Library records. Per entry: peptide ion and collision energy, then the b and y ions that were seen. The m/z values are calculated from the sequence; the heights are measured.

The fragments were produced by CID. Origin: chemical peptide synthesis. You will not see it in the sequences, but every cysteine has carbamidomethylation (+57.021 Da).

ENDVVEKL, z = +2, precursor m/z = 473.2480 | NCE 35
#1 (488.308,100%) "y4"
#2 (389.239,55%) "y3"
#3 (260.197,31%) "y2"
#4 (407.701,11%) "b7²⁺"
#5 (587.376,9%) "y5"
#6 (702.403,9%) "y6"
#7 (408.727,8%) "y7²⁺"
#8 (686.299,6%) "b6"
#9 (814.394,6%) "b7"
#10 (458.188,5%) "b4"
#11 (244.093,3%) "b2"
#12 (359.120,3%) "b3"
#13 (557.257,3%) "b5"
#14 (351.705,2%) "y6²⁺"

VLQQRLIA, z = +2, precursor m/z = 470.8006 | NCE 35
#1 (426.277,100%) "b7²⁺"
#2 (369.735,26%) "b6²⁺"
#3 (738.462,24%) "b6"
#4 (364.724,16%) "y6²⁺"
#5 (728.441,16%) "y6"
#6 (600.383,8%) "y5"
#7 (213.160,6%) "b2"
#8 (203.139,5%) "y2"
#9 (341.218,4%) "b3"
#10 (625.378,4%) "b5"
#11 (421.266,3%) "y7²⁺"

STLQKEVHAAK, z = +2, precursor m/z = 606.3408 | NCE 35
#1 (533.288,100%) "b10²⁺"
#2 (1065.569,100%) "b10"
#3 (512.301,78%) "y9²⁺"
#4 (782.452,78%) "y7"
#5 (525.314,67%) "y5"
#6 (654.357,67%) "y6"
#7 (426.246,44%) "y4"
#8 (497.769,44%) "b9²⁺"
#9 (562.825,44%) "y10²⁺"
#10 (910.510,44%) "y8"
#11 (994.532,44%) "b9"
#12 (289.187,33%) "y3"
#13 (558.325,33%) "b5"
#14 (786.436,33%) "b7"
#15 (923.495,33%) "b8"
#16 (430.230,22%) "b4"
#17 (455.759,22%) "y8²⁺"
#18 (462.251,22%) "b8²⁺"
#19 (687.367,22%) "b6"
#20 (218.150,11%) "y2"
#21 (1023.595,11%) "y9"

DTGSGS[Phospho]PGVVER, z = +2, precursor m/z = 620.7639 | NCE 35
#1 (563.250,100%) "y11²⁺"
#2 (403.230,96%) "y3"
#3 (512.727,86%) "y10²⁺"
#4 (656.373,79%) "y6"
#5 (880.392,27%) "y8"
#6 (304.162,22%) "y2"
#7 (823.371,14%) "y7"
#8 (838.298,14%) "b9"
#9 (585.155,12%) "b6"
#10 (361.135,10%) "b4"
#11 (1066.409,9%) "b11"
#12 (217.082,8%) "b2"
#13 (418.157,8%) "b5"
#14 (559.320,8%) "y5"
#15 (967.424,8%) "y9"
#16 (1024.446,8%) "y10"
#17 (484.216,7%) "y9²⁺"
#18 (502.298,6%) "y4"
#19 (937.366,5%) "b10"
#20 (175.119,3%) "y1"
#21 (328.690,2%) "y6²⁺"
#22 (440.700,2%) "y8²⁺"
#23 (682.208,2%) "b7"
#24 (412.189,1%) "y7²⁺"

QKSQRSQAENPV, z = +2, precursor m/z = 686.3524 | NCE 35
#1 (579.286,100%) "b10²⁺"
#2 (1043.523,93%) "b9"
#3 (215.139,85%) "y2"
#4 (1115.544,70%) "y10"
#5 (329.182,67%) "y3"
#6 (1157.566,67%) "b10"
#7 (627.813,37%) "b11²⁺"
#8 (843.443,33%) "b7"
#9 (458.225,30%) "y4"
#10 (900.453,30%) "y8"
#11 (622.323,22%) "y11²⁺"
#12 (657.320,22%) "y6"
#13 (529.262,19%) "y5"
#14 (628.353,19%) "b5"
#15 (1028.512,15%) "y9"
#16 (344.193,11%) "b3"
#17 (914.480,11%) "b8"
#18 (472.251,7%) "b4"
#19 (522.265,4%) "b9²⁺"
#20 (744.352,4%) "y7"

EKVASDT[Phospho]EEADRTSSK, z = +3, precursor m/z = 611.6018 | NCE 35
#1 (788.330,100%) "y14²⁺"
#2 (738.796,88%) "y13²⁺"
#3 (703.278,33%) "y12²⁺"
#4 (602.248,23%) "y10²⁺"
#5 (511.741,16%) "y9²⁺"
#6 (659.762,12%) "y11²⁺"
#7 (289.666,10%) "y5²⁺"
#8 (447.220,10%) "y8²⁺"
#9 (321.177,9%) "y3"
#10 (382.698,8%) "y7²⁺"
#11 (357.213,6%) "b3"
#12 (570.726,6%) "b10²⁺"
#13 (234.145,4%) "y2"
#14 (800.330,4%) "b14²⁺"
#15 (843.846,4%) "b15²⁺"
#16 (852.378,4%) "y15²⁺"
#17 (258.145,3%) "b2"
#18 (422.225,2%) "y4"
#19 (428.250,2%) "b4"
#20 (630.309,2%) "b6"
#21 (764.390,2%) "y7"
#22 (811.323,2%) "b7"
#23 (347.180,1%) "y6²⁺"
#24 (406.165,1%) "b7²⁺"
#25 (515.282,1%) "b5"
#26 (706.290,1%) "b12²⁺"
#27 (893.432,1%) "y8"

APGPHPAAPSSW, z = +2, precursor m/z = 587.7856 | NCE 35
#1 (699.357,100%) "b8"
#2 (476.214,92%) "y4"
#3 (970.474,50%) "b11"
#4 (883.442,32%) "b10"
#5 (460.230,28%) "b5"
#6 (628.320,27%) "b7"
#7 (715.341,26%) "y7"
#8 (485.741,25%) "b11²⁺"
#9 (547.251,25%) "y5"
#10 (292.129,23%) "y2"
#11 (205.097,14%) "y1"
#12 (552.267,14%) "y11²⁺"
#13 (557.283,7%) "b6"
#14 (503.741,5%) "y10²⁺"
#15 (398.709,4%) "b9²⁺"
#16 (1006.474,4%) "y10"
#17 (379.161,3%) "y3"
#18 (442.225,3%) "b10²⁺"
#19 (796.410,3%) "b9"
#20 (475.230,2%) "y9²⁺"

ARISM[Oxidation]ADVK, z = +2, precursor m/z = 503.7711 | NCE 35
#1 (761.361,100%) "b7"
#2 (246.181,59%) "y2"
#3 (860.429,12%) "b8"
#4 (228.146,9%) "b2"
#5 (147.113,3%) "y1"
#6 (381.184,2%) "b7²⁺"
#7 (779.397,2%) "y7"
#8 (430.718,1%) "b8²⁺"
#9 (646.334,1%) "b6"

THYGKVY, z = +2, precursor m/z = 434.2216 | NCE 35
#1 (629.329,100%) "y5"
#2 (239.114,75%) "b2"
#3 (383.698,41%) "y6²⁺"
#4 (402.177,23%) "b3"
#5 (182.081,21%) "y1"
#6 (343.685,21%) "b6²⁺"
#7 (686.362,21%) "b6"
#8 (466.266,18%) "y4"
#9 (587.294,17%) "b5"
#10 (281.150,12%) "y2"
#11 (409.245,2%) "y3"
#12 (459.199,1%) "b4"

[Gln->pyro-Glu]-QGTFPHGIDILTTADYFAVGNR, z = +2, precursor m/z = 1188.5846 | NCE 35
#1 (936.421,100%) "b9"
#2 (826.421,99%) "y7"
#3 (1214.580,74%) "y11"
#4 (1327.664,72%) "y12"
#5 (1555.775,72%) "y14"
#6 (980.500,69%) "y18²⁺"
#7 (1725.881,66%) "y16"
#8 (1440.748,61%) "y13"
#9 (1049.505,47%) "b10"
#10 (1550.749,46%) "b15"
#11 (1113.532,43%) "y10"
#12 (1364.684,43%) "b13"
#13 (821.394,42%) "b8"
#14 (651.289,40%) "b6"
#15 (708.310,40%) "b7"
#16 (1012.485,35%) "y9"
#17 (1162.589,34%) "b11"
#18 (941.448,26%) "y8"
#19 (445.252,20%) "y4"
#20 (1668.859,16%) "y15"
#21 (1054.034,15%) "y19²⁺"
#22 (663.357,13%) "y6"
#23 (1862.940,11%) "y17"
#24 (516.289,10%) "y5"
#25 (417.177,9%) "b4"
#26 (931.973,9%) "y17²⁺"
#27 (1263.637,8%) "b12"
#28 (1435.722,7%) "b14"
#29 (1713.812,7%) "b16"
#30 (863.444,6%) "y16²⁺"
#31 (1860.880,6%) "b17"
#32 (1931.917,6%) "b18"
#33 (346.183,5%) "y3"
#34 (664.336,5%) "y12²⁺"
#35 (1133.069,5%) "y21²⁺"
#36 (581.798,4%) "b11²⁺"
#37 (1044.507,4%) "b20²⁺"
#38 (1104.558,4%) "y20²⁺"
#39 (857.410,3%) "b16²⁺"
#40 (1959.992,3%) "y18"
#41 (514.230,2%) "b5"
#42 (607.794,2%) "y11²⁺"
#43 (682.846,2%) "b13²⁺"
#44 (718.364,2%) "b14²⁺"
#45 (775.878,2%) "b15²⁺"
#46 (930.944,2%) "b17²⁺"
#47 (1101.529,2%) "b21²⁺"
#48 (632.322,1%) "b12²⁺"
#49 (720.878,1%) "y13²⁺"
#50 (778.391,1%) "y14²⁺"
#51 (834.933,1%) "y15²⁺"

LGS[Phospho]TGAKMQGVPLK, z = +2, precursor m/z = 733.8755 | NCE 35
#1 (357.250,100%) "y3"
#2 (565.324,73%) "y11²⁺"
#3 (1110.501,47%) "b11"
#4 (772.439,21%) "y7"
#5 (648.823,18%) "y12²⁺"
#6 (513.340,16%) "y5"
#7 (900.534,13%) "y8"
#8 (641.398,11%) "y6"
#9 (1028.592,10%) "y10"
#10 (677.333,9%) "y13²⁺"
#11 (695.312,9%) "b7"
#12 (1129.640,8%) "y11"
#13 (456.318,7%) "y4"
#14 (954.411,7%) "b9"
#15 (514.800,5%) "y10²⁺"
#16 (1320.638,5%) "b13"
#17 (260.197,4%) "y2"
#18 (555.754,4%) "b11²⁺"
#19 (1011.433,4%) "b10"
#20 (338.111,3%) "b3"
#21 (450.770,3%) "y8²⁺"
#22 (486.289,3%) "y9²⁺"
#23 (826.353,3%) "b8"
#24 (971.571,3%) "y9"
#25 (604.281,2%) "b12²⁺"
#26 (439.159,1%) "b4"
#27 (506.220,1%) "b10²⁺"
#28 (567.217,1%) "b6"

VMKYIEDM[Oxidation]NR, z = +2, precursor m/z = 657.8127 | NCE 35
#1 (542.758,100%) "y8²⁺"
#2 (956.414,85%) "y7"
#3 (793.351,66%) "y6"
#4 (680.267,46%) "y5"
#5 (522.274,34%) "b4"
#6 (608.278,24%) "y9²⁺"
#7 (635.359,24%) "b5"
#8 (551.224,22%) "y4"
#9 (436.197,20%) "y3"
#10 (879.428,15%) "b7"
#11 (1084.509,13%) "y8"
#12 (764.401,12%) "b6"
#13 (359.211,8%) "b3"
#14 (289.162,5%) "y2"
#15 (570.757,4%) "b9²⁺"
#16 (1140.506,4%) "b9"
#17 (231.116,2%) "b2"
#18 (478.711,2%) "y7²⁺"
#19 (1026.464,2%) "b8"
#20 (318.183,1%) "b5²⁺"

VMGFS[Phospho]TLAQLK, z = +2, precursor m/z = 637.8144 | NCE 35
#1 (1044.513,100%) "y9"
#2 (588.280,55%) "y10²⁺"
#3 (459.293,40%) "y4"
#4 (840.423,38%) "y7"
#5 (231.116,34%) "b2"
#6 (703.252,20%) "b6"
#7 (388.255,19%) "y3"
#8 (522.760,19%) "y9²⁺"
#9 (572.377,19%) "y5"
#10 (260.197,17%) "y2"
#11 (288.138,15%) "b3"
#12 (673.424,13%) "y6"
#13 (1128.516,10%) "b10"
#14 (435.206,9%) "b4"
#15 (494.249,9%) "y8²⁺"
#16 (1015.432,9%) "b9"
#17 (987.491,8%) "y8"
#18 (816.336,4%) "b7"
#19 (337.216,1%) "y6²⁺"
#20 (602.204,1%) "b5"
#21 (887.373,1%) "b8"
#22 (1175.553,1%) "y10"